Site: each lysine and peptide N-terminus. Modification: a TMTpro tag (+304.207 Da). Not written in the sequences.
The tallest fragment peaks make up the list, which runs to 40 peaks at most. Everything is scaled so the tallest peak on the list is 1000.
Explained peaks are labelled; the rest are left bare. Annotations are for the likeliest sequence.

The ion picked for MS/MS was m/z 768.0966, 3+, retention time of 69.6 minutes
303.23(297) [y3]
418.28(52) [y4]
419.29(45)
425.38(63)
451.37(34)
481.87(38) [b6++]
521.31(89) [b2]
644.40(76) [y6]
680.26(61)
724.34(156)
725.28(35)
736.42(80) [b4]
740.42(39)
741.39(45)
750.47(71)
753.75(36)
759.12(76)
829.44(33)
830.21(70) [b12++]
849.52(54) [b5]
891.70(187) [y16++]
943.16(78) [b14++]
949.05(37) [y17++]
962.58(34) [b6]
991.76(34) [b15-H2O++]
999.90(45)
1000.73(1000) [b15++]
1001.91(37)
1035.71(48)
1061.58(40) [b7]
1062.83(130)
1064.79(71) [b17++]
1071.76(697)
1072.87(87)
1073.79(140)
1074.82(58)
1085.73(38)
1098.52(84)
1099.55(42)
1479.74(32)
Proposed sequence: TDSQILVLTNLRPEDAGR (firm, 99%)
Molecular formula: C92[13C]7H169N27[15N]2O33 | Backbone bonds with an ion: 10 of 17 | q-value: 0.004 | Taxon: Drosophila melanogaster | Order not fixed by the main ion series: S3-Q4, L8-R12, P13-E14, A16-G17

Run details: Biological source: Drosophila melanogaster. Conditions of this sample: material: larval brain; extract: streptavidin pull-down of biotinylated proteins. Enzyme: trypsin. The spectra come from Orbitrap Fusion Lumos, and fragmentation was by CID. Fragments were measured at unit resolution, so match them within 0.5 m/z.